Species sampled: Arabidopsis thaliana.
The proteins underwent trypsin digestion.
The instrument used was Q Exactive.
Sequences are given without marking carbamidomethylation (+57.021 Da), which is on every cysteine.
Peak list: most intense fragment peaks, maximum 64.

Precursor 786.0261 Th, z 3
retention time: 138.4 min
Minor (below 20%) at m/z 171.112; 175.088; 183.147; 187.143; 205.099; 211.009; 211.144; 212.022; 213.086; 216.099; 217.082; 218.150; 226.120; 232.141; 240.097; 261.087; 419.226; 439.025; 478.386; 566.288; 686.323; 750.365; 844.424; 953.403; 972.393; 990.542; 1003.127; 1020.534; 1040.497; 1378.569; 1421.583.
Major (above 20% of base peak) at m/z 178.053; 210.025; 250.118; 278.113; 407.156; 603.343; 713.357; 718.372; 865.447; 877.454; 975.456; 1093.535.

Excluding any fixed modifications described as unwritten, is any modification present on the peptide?
No modifications to list.

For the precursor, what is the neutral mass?
The m/z less the proton mass (1.00728), all multiplied by 3, is 2355.056 Da.

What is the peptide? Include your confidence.
1) NYEPQRCWEDIFDAISNAK (confident)

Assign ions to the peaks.
y2 218.150 | a2 250.118 | b2-NH3 261.087 | b2 278.113 | b3 407.156 | y4 419.226 | y6 603.343 | y7 718.372 | y8 865.447 | y16 2+ 975.456 | y10 1093.535 | b10 1378.569

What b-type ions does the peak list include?
b2, b3 and b10.

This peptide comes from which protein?
Phospholipase D alpha 1 (PLDALPHA1, Q38882), residues 205 to 223 (shared; other genes: 1).

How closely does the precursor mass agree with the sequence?
The theoretical m/z is 786.0269, which gives an error of -1.1 ppm.